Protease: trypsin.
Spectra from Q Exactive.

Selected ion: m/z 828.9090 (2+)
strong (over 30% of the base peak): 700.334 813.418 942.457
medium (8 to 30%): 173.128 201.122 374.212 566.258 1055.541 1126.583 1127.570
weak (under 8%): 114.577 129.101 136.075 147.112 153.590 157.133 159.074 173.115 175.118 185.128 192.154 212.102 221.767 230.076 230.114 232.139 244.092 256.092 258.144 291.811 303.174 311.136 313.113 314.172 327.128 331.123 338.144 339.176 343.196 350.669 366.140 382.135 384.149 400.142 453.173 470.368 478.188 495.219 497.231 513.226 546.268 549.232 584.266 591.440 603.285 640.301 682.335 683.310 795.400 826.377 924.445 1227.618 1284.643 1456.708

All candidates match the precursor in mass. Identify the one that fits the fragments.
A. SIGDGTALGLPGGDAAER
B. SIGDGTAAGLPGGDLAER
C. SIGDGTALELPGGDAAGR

Selected: C, SIGDGTALELPGGDAAGR.

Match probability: 0.99
Peak assignments: {"700.334": "y8", "813.418": "y9", "942.457": "y10", "173.128": "a2", "374.212": "y4", "1055.541": "y11", "1126.583": "y12", "201.122": "b2", "603.285": "y7", "924.445": "y10-H2O", "1284.643": "y14", "327.128": "int(PGGD)", "1456.708": "y16", "584.266": "b7-H2O", "175.118": "y1", "513.226": "b6-H2O", "1227.618": "y13", "212.102": "int(PGG)", "683.310": "y8-NH3", "795.400": "y9-H2O", "303.174": "y3", "331.123": "int(GDGT)", "232.139": "y2", "826.377": "b9-H2O", "314.172": "int(ALE)", "258.144": "b3", "343.196": "int(GTAL)", "230.114": "int(GTA)", "230.076": "int(GDG)", "157.133": "int(AL-CO)", "244.092": "int(GDA)", "185.128": "int(AL)", "159.074": "int(GT)", "546.268": "y6"}